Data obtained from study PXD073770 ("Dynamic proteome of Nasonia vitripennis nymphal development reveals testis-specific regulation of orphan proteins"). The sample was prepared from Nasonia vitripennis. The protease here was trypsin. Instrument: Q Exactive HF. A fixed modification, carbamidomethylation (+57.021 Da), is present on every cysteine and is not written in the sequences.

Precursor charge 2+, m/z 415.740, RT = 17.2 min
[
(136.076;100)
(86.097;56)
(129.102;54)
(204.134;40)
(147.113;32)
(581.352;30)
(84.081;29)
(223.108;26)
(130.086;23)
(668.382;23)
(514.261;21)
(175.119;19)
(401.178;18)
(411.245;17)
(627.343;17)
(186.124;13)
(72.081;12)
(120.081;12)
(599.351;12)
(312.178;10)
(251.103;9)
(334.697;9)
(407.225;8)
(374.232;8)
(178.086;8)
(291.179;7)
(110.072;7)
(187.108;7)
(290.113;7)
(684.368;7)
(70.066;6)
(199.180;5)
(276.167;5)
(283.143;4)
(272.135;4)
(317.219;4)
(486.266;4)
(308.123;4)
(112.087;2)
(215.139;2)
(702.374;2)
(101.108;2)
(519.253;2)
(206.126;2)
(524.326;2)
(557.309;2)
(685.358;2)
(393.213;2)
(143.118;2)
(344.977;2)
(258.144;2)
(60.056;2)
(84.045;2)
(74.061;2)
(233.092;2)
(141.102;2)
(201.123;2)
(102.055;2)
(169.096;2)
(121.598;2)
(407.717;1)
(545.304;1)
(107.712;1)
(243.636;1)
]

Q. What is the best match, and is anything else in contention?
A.
1. RDEILGK 0.99

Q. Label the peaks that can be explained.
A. E-H2O immonium 84.045, K-NH3 immonium 84.081, L/I immonium 86.097, K immonium 101.108, E immonium 102.055, R-NH3 immonium 112.087, y1-H2O 129.102, y1-NH3 130.086, y1 147.113, y2-H2O 186.124, y2-NH3 187.108, y2 204.134, b2 272.135, y3 317.219, b3 401.178, parent-NH3++ 407.225, a4 486.266, b4 514.261, a5 599.351, b5 627.343, b6 684.368

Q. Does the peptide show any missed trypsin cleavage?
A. Number missed: 1, directly after R1.

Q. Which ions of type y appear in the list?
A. y1, y2 and y3.

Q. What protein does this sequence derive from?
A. CHK kinase-like domain-containing protein (A0A7M7GAM1), residues 236 to 242.

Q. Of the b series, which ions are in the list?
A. b2, b3, b4, b5 and b6.